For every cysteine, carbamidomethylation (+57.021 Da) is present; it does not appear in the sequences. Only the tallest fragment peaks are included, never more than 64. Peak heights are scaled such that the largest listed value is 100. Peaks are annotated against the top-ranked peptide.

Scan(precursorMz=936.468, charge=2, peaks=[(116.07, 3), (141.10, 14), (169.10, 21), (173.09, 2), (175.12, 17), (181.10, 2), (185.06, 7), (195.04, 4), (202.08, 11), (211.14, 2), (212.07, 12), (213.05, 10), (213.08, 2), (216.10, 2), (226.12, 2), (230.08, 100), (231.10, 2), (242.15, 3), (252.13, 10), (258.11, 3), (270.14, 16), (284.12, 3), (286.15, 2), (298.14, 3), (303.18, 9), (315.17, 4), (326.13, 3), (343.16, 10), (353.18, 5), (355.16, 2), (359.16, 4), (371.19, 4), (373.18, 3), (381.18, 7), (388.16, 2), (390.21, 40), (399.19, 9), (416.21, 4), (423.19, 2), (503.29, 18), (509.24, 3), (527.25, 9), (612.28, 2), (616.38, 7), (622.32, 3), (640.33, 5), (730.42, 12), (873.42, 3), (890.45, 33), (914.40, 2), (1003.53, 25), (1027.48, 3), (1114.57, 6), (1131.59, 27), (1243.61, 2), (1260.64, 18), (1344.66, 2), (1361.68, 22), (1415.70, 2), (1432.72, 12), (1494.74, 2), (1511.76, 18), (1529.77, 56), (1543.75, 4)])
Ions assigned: y1 = 175.12; y2 = 303.18; y3 = 390.21; y4 = 503.29; y5 = 616.38; y6 = 730.42; y7 = 890.45; y8 = 1003.53; y9 = 1131.59; y10 = 1260.64; y11 = 1361.68; y12 = 1432.72; y13 = 1529.77; b2 = 230.08; b3 = 343.16; y2-17 = 286.15; y3-17 = 373.18; y7-17 = 873.42; y9-17 = 1114.57; y10-17 = 1243.61; y11-17 = 1344.66; y12-17 = 1415.70; y13-18 = 1511.76; b2-18 = 212.07; b2-17 = 213.05; b3-17 = 326.13; b4-17 = 423.19; a2 = 202.08; a3 = 315.17; int(PA-28) = 141.10; int(PA) = 169.10; int(AT) = 173.09; int(LP) = 211.14; int(TE-18) = 213.08; int(SQ) = 216.10; int(TE) = 231.10; int(QL) = 242.15; int(PAT-18) = 252.13; int(EQ) = 258.11; int(PAT) = 270.14; int(EQL-18) = 353.18; int(TEQ) = 359.16; int(EQL) = 371.19; int(LCN) = 388.16; int(PATE) = 399.19; int(PATEQ) = 527.25; int(PATEQL) = 640.33
Leading candidate: DNLPATEQLCNLLSQR - firm, 99%
Mods: only the fixed ones
Molecular formula: C77H130N24O28S
Intensity explained: 92%
Bonds covered: 14 of 15
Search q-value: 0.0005
Measured neutral mass: 1870.921 Da
Residues the ladder does not order: D1-N2

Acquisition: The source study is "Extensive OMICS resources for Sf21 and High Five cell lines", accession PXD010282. Organisms in this study: Spodoptera frugiperda and Trichoplusia ni. Enzyme used for proteolysis: trypsin. The peak lists were processed by MaxQuant, which moves fragments of known charge to their 1+ m/z.